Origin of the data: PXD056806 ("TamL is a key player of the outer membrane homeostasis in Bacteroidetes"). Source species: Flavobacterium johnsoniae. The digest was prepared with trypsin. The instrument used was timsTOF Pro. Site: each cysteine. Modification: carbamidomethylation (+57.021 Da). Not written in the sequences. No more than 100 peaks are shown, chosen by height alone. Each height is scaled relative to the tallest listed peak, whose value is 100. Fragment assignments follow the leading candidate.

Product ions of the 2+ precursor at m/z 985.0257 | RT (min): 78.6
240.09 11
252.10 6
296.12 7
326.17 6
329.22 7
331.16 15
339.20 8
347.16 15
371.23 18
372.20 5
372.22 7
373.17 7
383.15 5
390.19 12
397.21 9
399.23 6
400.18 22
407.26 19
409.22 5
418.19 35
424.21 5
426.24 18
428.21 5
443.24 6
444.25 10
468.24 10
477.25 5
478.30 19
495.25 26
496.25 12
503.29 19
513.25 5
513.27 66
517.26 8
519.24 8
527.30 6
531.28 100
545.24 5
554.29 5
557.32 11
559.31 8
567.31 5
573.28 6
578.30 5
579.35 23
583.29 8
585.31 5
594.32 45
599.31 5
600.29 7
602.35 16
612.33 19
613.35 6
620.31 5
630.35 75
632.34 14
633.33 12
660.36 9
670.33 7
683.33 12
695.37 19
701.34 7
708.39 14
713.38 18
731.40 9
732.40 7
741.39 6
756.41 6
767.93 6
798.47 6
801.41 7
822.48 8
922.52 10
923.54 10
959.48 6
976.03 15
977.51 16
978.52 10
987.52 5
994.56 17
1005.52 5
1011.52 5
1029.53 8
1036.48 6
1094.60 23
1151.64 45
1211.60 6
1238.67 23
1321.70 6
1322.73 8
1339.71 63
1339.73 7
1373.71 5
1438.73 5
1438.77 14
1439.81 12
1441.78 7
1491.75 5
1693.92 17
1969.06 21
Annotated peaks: b6+ at 531.28, b7+ at 630.35, b6-H2O+ at 513.27, y13+ at 1339.71, y11+ at 1151.64, b5+ at 418.19, y10+ at 1094.60, y5+ at 579.35, y12+ at 1238.67, b5-H2O+ at 400.18, b7-H2O+ at 612.33, y3+ at 407.26, y4+ at 478.30, b8-H2O+ at 713.38, y17+ at 1693.92, a7+ at 602.35, b4+ at 347.16, internal-STAA at 331.16, parent-H2O++ at 976.03, y6+ at 708.39, y14+ at 1438.77, y8+ at 922.52, b8+ at 731.40, b12-H2O+ at 1029.53, b8+ isotope at 732.40, y15-NH3++ at 767.93, y13-H2O+ at 1321.70, b16+ at 1491.75, y11-H2O++ at 567.31
Peptide matches:
1. SSTAALVTSGTATLETALFK (confident)
Theoretical neutral mass: 1968.0415 Da
Backbone bonds with an ion: 13 of 19
Measured neutral mass: 1968.037 Da
Residues whose order the peaks leave open: S1-T3, T11-A12, T13-L14, L18-K20